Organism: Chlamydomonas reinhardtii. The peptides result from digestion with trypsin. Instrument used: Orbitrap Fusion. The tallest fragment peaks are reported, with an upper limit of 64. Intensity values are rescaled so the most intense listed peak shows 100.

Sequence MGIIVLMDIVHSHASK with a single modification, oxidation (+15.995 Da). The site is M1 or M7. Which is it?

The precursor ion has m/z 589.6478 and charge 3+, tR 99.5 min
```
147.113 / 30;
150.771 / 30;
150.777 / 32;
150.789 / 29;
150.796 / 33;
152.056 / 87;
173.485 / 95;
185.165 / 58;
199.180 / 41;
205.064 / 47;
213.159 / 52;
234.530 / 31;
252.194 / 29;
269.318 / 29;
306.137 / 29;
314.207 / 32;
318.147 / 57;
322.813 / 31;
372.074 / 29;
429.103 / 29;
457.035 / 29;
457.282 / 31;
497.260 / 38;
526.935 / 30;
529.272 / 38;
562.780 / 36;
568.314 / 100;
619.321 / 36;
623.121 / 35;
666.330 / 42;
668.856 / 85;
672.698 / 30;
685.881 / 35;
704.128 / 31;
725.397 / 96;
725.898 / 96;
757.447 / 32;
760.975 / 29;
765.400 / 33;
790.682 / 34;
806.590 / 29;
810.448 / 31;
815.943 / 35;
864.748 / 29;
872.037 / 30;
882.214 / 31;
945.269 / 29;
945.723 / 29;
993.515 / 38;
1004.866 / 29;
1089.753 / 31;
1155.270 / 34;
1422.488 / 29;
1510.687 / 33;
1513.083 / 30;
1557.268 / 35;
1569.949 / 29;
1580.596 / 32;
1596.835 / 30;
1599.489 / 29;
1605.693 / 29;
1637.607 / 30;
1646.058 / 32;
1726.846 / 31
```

The location is M1: M(+15.99)GIIVLMDIVHSHASK. The observation of b3 at 318.147, y12^2 at 668.856 and y13^2 at 725.397 is consistent with M1 and inconsistent with M7.

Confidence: 0.99
Fragment ions: p-CH4SO^3 at 568.314; y13^2+i at 725.898; y13^2 at 725.397; y12^2 at 668.856; b3 at 318.147; b2 at 205.064; y6 at 666.330; y9 at 993.515; y5 at 529.272; y9^2 at 497.260; y10^2 at 562.780; y11^2 at 619.321; y7 at 765.400; y15^2 at 810.448; int IVLM at 457.282; y1 at 147.113